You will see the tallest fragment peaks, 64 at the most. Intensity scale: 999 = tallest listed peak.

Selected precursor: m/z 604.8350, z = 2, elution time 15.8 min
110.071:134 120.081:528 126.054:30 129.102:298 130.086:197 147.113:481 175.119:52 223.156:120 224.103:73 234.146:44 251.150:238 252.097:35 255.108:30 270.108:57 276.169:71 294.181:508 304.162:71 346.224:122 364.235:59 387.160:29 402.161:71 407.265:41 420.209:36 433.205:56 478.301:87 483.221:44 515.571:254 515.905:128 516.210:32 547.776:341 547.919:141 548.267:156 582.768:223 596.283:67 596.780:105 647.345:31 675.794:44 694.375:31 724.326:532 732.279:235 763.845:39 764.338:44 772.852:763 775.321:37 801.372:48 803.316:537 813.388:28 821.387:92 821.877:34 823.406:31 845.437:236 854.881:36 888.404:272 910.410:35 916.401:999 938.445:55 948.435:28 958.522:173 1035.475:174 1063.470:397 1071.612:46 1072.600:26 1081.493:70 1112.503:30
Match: HLLPSAAVGESK [confident]
Elemental formula: C53H89N15O17; Monoisotopic mass: 1207.6561 Da; Explained intensity: 22%; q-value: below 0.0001; Measured neutral mass: 1207.655 Da
Fragment assignments: 147.113: y1, 129.102: y1-H2O, 251.150: b2, 845.437: y9, 130.086: y1-NH3, 958.522: y10, 110.071: imm. H, 346.224: b3-H2O, 223.156: a2, 364.235: b3, 1071.612: y11, 234.146: y2, 420.209: y4
Probably mixed in: DRDESEALFK [z=2] - 294.181: y2, 387.160: b3, 407.265: y3, 478.301: y4, 694.375: y6, 732.279: b6, 803.316: b7, 916.401: b8, 938.445: y8, 1063.470: b9

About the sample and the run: organism=Scophthalmus maximus. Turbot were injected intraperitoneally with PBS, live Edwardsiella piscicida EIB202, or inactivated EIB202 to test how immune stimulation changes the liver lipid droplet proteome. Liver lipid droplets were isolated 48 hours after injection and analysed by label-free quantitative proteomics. Recorded for this sample: material: liver lipid droplets; time: 48 hours post-injection; treatment: PBS injection (control). The proteins had been digested by trypsin. Mass spectrometer: Q Exactive HF. Fragmentation method: HCD.